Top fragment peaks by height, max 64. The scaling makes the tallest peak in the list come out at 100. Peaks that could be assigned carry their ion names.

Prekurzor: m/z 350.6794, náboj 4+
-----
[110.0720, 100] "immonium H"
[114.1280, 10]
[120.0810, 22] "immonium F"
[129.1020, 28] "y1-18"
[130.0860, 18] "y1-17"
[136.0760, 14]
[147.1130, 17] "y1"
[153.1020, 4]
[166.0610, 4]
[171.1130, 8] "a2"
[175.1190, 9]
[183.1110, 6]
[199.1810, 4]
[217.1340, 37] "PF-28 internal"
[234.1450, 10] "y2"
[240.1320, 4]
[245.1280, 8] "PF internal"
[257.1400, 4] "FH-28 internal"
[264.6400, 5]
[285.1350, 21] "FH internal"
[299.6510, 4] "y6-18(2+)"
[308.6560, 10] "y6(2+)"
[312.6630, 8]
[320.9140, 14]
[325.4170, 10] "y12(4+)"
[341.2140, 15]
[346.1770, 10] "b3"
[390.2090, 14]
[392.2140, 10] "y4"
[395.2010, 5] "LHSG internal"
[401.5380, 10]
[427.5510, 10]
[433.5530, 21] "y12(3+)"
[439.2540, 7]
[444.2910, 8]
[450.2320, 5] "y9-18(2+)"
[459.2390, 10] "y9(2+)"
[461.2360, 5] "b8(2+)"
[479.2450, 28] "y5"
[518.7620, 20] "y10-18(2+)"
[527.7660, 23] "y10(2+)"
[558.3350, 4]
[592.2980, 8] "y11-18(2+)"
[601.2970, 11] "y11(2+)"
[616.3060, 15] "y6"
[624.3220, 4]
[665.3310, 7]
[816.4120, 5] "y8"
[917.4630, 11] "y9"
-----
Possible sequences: {"TPFHTSLHSGTSK": "99%"}
Modified residues: none
Precursor mass error: -0.5 ppm
Intensity explained: 75%
Backbone bonds with an ion: 10 of 12
Protein's organism: Mus musculus
Order not shown by the fragments: S6-L7, G10-T11

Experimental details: This sample is of Mus musculus origin. Sample details: material: brain. The proteins underwent trypsin digestion. Measurements were performed with Q Exactive as the instrument.